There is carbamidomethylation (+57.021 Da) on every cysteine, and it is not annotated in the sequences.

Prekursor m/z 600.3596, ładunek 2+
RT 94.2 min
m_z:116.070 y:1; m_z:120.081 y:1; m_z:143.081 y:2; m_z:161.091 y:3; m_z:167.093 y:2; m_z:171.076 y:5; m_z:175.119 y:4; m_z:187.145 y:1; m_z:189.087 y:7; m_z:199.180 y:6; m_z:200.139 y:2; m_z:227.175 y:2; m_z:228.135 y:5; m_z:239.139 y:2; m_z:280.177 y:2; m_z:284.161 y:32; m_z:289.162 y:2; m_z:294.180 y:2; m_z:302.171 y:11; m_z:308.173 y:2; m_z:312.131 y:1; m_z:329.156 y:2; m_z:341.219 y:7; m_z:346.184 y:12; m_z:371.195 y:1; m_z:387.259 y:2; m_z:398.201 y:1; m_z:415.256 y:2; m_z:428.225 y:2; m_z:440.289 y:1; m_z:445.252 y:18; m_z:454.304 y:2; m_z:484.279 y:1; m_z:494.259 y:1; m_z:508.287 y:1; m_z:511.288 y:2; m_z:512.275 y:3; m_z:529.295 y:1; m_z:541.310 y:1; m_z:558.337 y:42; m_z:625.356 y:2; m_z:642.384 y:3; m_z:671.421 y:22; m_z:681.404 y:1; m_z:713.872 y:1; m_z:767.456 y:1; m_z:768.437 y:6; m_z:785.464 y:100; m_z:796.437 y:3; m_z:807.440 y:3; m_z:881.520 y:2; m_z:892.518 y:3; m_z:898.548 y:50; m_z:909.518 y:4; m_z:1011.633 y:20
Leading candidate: STLINILVGNR
ID confidence: 99%
Chemical formula: C52H94N16O16; Mass error: +1.1 ppm; Measured neutral mass: 1198.705 Da
Annotated peaks:
175.119 → y1
289.162 → y2
346.184 → y3
445.252 → y4
558.337 → y5
671.421 → y6
785.464 → y7
898.548 → y8
1011.633 → y9
189.087 → b2
302.171 → b3
415.256 → b4
529.295 → b5
642.384 → b6
329.156 → y3-NH3
428.225 → y4-NH3
541.310 → y5-NH3
768.437 → y7-NH3
881.520 → y8-NH3
171.076 → b2-H2O
284.161 → b3-H2O
511.288 → b5-H2O
512.275 → b5-NH3
625.356 → b6-NH3
161.091 → a2
387.259 → a4
199.180 → int(LI-CO)
200.139 → int(IN-CO)
227.175 → int(LI)
228.135 → int(IN)
341.219 → int(LIN)
440.289 → int(NILV)
454.304 → int(LINI)

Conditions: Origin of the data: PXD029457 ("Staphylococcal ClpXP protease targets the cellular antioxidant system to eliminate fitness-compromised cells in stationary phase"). organism=Staphylococcus aureus. The protease here was trypsin. Acquisition instrument: Orbitrap Fusion Lumos.